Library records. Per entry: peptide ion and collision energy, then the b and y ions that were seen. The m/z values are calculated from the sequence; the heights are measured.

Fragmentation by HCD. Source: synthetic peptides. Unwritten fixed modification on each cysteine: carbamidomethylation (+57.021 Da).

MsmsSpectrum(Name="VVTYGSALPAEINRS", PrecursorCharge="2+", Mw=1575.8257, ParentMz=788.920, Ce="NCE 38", ms2=[(199.144, 38, "b2"), (262.151, 3, "y2"), (300.192, 14, "b3"), (376.194, 8, "y3"), (393.709, 3, "y7++"), (489.278, 16, "y4"), (618.321, 3, "y5"), (689.358, 6, "y6"), (786.410, 100, "y7"), (899.495, 20, "y8"), (970.532, 17, "y9"), (1057.564, 13, "y10"), (1114.585, 36, "y11"), (1277.648, 12, "y12"), (1378.696, 12, "y13")])

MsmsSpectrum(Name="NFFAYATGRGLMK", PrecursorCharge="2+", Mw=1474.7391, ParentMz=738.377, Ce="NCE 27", ms2=[(147.113, 56, "y1"), (262.119, 81, "b2"), (278.153, 28, "y2"), (409.187, 100, "b3"), (448.259, 9, "y4"), (480.224, 50, "b4"), (534.287, 9, "y10++"), (543.262, 8, "b10++"), (607.821, 70, "y11++"), (661.381, 25, "y6"), (681.355, 8, "y12++"), (714.325, 7, "b6"), (762.429, 56, "y7"), (833.466, 82, "y8"), (996.530, 99, "y9"), (1067.567, 94, "y10"), (1198.600, 24, "b11"), (1214.635, 62, "y11")])

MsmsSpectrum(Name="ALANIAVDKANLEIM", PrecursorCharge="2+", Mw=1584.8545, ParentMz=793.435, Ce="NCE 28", ms2=[(150.058, 36, "y1"), (185.128, 51, "b2"), (256.166, 25, "b3"), (263.142, 100, "y2"), (370.208, 80, "b4"), (392.185, 8, "y3"), (483.293, 75, "b5"), (505.269, 3, "y4"), (541.304, 30, "b11++"), (554.330, 27, "b6"), (597.846, 33, "b12++"), (653.398, 23, "b7"), (662.367, 53, "b13++"), (690.349, 2, "y6"), (718.909, 6, "b14++"), (768.425, 10, "b8"), (818.444, 9, "y7"), (896.520, 6, "b9"), (933.471, 31, "y8"), (967.557, 16, "b10"), (1032.539, 35, "y9"), (1081.600, 25, "b11"), (1103.577, 85, "y10"), (1194.684, 21, "b12"), (1216.661, 12, "y11"), (1323.727, 67, "b13"), (1330.703, 8, "y12"), (1401.741, 7, "y13"), (1436.811, 2, "b14")])

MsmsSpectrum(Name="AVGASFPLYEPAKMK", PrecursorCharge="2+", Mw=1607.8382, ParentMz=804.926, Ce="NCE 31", ms2=[(147.113, 11, "y1"), (171.113, 12, "b2"), (228.134, 27, "b3"), (278.153, 7, "y2"), (299.171, 9, "b4"), (386.203, 7, "b5"), (406.248, 2, "y3"), (533.272, 6, "b6"), (538.794, 17, "y9++"), (574.338, 37, "y5"), (612.328, 7, "y10++"), (703.381, 10, "y6"), (719.874, 7, "y13++"), (769.408, 2, "y14++"), (866.444, 14, "y7"), (979.528, 7, "y8"), (1076.581, 100, "y9"), (1223.649, 13, "y10"), (1310.681, 15, "y11"), (1438.740, 7, "y13"), (1462.740, 1, "b14")])

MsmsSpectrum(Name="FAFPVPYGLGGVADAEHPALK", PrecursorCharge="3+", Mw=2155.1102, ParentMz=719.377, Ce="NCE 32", ms2=[(147.113, 4, "y1"), (219.113, 50, "b2"), (260.197, 3, "y2"), (331.234, 2, "y3"), (366.181, 7, "b3"), (383.216, 2, "y7++"), (428.287, 28, "y4"), (440.730, 2, "y8++"), (463.234, 4, "b4"), (476.248, 6, "y9++"), (525.783, 1, "y10++"), (554.293, 1, "y11++"), (562.302, 3, "b5"), (565.346, 8, "y5"), (582.804, 4, "y12++"), (639.346, 2, "y13++"), (667.857, 9, "y14++"), (694.388, 4, "y6"), (749.388, 7, "y15++"), (765.425, 10, "y7"), (797.915, 100, "y16++"), (847.449, 7, "y17++"), (879.440, 1, "b8"), (880.452, 13, "y8"), (895.975, 11, "y18++"), (951.489, 21, "y9"), (969.510, 4, "y19++"), (1050.558, 3, "y10"), (1106.567, 1, "b11"), (1107.579, 7, "y11"), (1164.601, 18, "y12"), (1277.685, 3, "y13"), (1334.706, 8, "y14"), (1497.770, 2, "y15"), (1594.822, 5, "y16")])

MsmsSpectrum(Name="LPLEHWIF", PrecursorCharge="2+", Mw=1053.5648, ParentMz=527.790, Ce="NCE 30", ms2=[(166.086, 51, "y1"), (211.144, 15, "b2"), (279.170, 21, "y2"), (295.668, 2, "b5++"), (324.228, 3, "b3"), (388.708, 81, "b6++"), (445.250, 11, "b7++"), (453.271, 2, "b4"), (471.248, 86, "y7++"), (590.330, 56, "b5"), (602.309, 10, "y4"), (731.351, 5, "y5"), (776.409, 100, "b6"), (844.435, 18, "y6"), (889.493, 19, "b7"), (941.488, 37, "y7")])

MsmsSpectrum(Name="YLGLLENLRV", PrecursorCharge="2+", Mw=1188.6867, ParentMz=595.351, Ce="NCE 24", ms2=[(274.187, 4, "y2"), (277.155, 35, "b2"), (334.176, 20, "b3"), (372.224, 2, "y6++"), (387.271, 2, "y3"), (447.260, 15, "b4"), (457.277, 3, "y8++"), (501.314, 9, "y4"), (513.819, 7, "y9++"), (536.811, 10, "b9++"), (560.344, 7, "b5"), (630.357, 31, "y5"), (689.387, 2, "b6"), (743.441, 47, "y6"), (856.525, 7, "y7"), (913.547, 100, "y8"), (1026.631, 6, "y9")])